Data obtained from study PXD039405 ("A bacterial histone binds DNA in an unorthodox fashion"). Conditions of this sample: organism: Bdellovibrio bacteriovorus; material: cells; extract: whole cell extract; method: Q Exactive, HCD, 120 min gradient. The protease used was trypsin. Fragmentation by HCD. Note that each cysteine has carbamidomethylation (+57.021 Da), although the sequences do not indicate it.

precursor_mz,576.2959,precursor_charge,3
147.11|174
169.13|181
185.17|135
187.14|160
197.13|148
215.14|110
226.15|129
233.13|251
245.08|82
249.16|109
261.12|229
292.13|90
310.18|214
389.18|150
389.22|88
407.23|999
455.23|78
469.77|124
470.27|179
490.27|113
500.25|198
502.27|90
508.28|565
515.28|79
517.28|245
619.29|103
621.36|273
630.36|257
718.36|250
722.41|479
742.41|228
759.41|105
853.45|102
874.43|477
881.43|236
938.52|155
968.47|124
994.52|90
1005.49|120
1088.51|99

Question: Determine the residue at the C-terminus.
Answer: It is lysine (K).

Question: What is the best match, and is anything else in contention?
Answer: KPYQLEDMTITPYK
Match confidence: very high

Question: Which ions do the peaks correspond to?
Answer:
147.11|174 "y1+"
169.13|181 "?"
185.17|135 "?"
187.14|160 "TI-CO internal"
197.13|148 "TI-H2O internal"
215.14|110 "TI internal"
226.15|129 "b2+"
233.13|251 "PY-CO internal"
245.08|82 "ED internal"
249.16|109 "?"
261.12|229 "PY internal"
292.13|90 "YQ internal"
310.18|214 "y2+"
389.18|150 "?"
389.22|88 "b3+"
407.23|999 "y3+"
455.23|78 "?"
469.77|124 "?"
470.27|179 "?"
490.27|113 "y4-H2O+"
500.25|198 "b4-NH3+"
502.27|90 "PYQL internal"
508.28|565 "y4+"
515.28|79 "?"
517.28|245 "b4+"
619.29|103 "?"
621.36|273 "y5+"
630.36|257 "b5+"
718.36|250 "?"
722.41|479 "y6+"
742.41|228 "?"
759.41|105 "b6+"
853.45|102 "y7+"
874.43|477 "b7+"
881.43|236 "?"
938.52|155 "?"
968.47|124 "y8+"
994.52|90 "?"
1005.49|120 "?"
1088.51|99 "b9-H2O+"
Another precursor seems to contribute: GVIYVDEIDK/2 at m/z 575.80, with 619.29: y5+, 718.36: y6+, 881.43: y7+, 994.52: y8+